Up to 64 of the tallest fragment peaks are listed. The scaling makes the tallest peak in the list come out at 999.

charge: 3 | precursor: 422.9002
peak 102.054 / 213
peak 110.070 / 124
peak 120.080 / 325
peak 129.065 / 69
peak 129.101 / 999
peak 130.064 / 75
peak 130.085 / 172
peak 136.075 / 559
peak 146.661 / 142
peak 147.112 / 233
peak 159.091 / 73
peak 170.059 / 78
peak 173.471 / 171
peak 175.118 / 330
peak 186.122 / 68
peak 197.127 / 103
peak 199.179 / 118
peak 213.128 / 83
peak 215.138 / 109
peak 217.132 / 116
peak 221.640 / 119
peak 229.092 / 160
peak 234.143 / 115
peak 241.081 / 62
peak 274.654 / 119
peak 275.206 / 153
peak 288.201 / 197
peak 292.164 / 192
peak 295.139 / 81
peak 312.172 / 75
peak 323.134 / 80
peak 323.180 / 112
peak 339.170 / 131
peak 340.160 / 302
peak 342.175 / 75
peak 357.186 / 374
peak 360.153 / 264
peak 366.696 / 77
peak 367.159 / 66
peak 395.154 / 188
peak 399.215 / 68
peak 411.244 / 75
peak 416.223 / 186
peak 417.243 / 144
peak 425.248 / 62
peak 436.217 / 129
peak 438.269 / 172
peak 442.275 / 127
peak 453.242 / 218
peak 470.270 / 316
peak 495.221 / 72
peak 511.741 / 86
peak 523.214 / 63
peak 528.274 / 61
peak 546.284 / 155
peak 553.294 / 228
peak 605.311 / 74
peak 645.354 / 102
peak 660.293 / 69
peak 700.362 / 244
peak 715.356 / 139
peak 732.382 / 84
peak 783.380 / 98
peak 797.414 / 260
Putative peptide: KNNIPFDYKK
Certainty: 0.99
Modified residues: none
Formula: C59H91N15O16
Calculated monoisotopic mass: 1265.6768 Da
Protein: Glutathione S-transferase theta-1 (H4Q32_019569, A0ABQ8LLD9)
Species: Labeo rohita
Measured neutral mass: 1265.679 Da
Order taken from the database: K1-N3
Ion assignments: 120.080 = immonium F; 129.101 = y(1)-H2O+; 130.085 = y(1)-NH3+; 136.075 = immonium Y; 147.112 = y(1)+; 275.206 = y(2)+; 340.160 = b(3)-NH3+; 342.175 = y(5)-NH3++; 357.186 = b(3)+; 360.153 = internal PFD; 399.215 = y(6)++; 438.269 = y(3)+; 442.275 = a(4)+; 453.242 = b(4)-NH3+; 470.270 = b(4)+; 523.214 = internal PFDY; 553.294 = y(4)+; 700.362 = y(5)+; 797.414 = y(6)+

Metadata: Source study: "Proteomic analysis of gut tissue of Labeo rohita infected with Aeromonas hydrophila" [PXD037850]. Species sampled: Labeo rohita. The sample: material: intestine tissue; treatment: vehicle (PBS injection); time: 48 hours post infection. The peptides come from proteins digested with trypsin. Spectra were acquired by HCD fragmentation; the instrument was Orbitrap Fusion.